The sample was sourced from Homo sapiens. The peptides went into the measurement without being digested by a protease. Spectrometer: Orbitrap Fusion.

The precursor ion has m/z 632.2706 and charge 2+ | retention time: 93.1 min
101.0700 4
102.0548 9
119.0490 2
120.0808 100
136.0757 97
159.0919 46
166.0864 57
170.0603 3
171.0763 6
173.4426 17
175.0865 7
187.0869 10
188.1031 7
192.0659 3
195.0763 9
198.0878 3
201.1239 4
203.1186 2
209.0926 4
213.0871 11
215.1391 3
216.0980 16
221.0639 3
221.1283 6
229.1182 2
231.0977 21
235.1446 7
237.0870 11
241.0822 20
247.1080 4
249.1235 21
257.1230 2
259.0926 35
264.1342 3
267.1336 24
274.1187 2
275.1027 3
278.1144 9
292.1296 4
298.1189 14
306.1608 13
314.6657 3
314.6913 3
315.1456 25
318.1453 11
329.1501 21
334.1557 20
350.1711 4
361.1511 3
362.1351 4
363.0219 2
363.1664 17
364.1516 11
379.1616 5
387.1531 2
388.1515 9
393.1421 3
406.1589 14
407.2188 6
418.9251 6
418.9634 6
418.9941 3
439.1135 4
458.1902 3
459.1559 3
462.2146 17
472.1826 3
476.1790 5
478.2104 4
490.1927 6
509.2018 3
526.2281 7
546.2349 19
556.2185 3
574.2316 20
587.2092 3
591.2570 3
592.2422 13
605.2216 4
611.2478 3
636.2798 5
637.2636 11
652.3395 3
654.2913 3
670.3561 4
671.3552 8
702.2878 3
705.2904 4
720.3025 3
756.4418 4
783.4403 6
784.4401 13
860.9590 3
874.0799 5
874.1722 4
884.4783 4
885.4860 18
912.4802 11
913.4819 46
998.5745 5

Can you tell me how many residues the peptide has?
The peptide has 9 residues.

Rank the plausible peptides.
EEFWQYNTF
How sure: high, 99%

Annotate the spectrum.
imm(Q) (101.0700); a1 (102.0548); imm(F) (120.0808); imm(Y) (136.0757); imm(W) (159.0919); y1 (166.0864); internal-NT-CO (188.1031); internal-NT-H2O (198.0878); internal-NT (216.0980); a2 (231.0977); b2-H2O (241.0822); y2-H2O (249.1235); b2 (259.0926); internal-QY-CO (264.1342); y2 (267.1336); internal-YN (278.1144); internal-QY (292.1296); internal-FW-CO (306.1608); internal-WQ (315.1456); internal-FW (334.1557); internal-YNT-H2O (361.1511); y3-H2O (363.1664); y3-NH3 (364.1516); internal-YNT (379.1616); b3-H2O (388.1515); b3 (406.1589); internal-FWQ (462.2146); internal-WQY (478.2104); y4-H2O (526.2281); b4-H2O (574.2316); internal-EFWQ (591.2570); b4 (592.2422); y5-H2O (654.2913); b5-H2O (702.2878); b5 (720.3025)

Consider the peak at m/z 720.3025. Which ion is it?
The annotation at m/z 720.3025 is b5, which stands for the first 5 residues (EEFWQ), charge 1+.

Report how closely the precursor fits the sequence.
That is an error of +1.8 ppm, since the calculated m/z is 632.2695.

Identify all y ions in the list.
y1 and y2.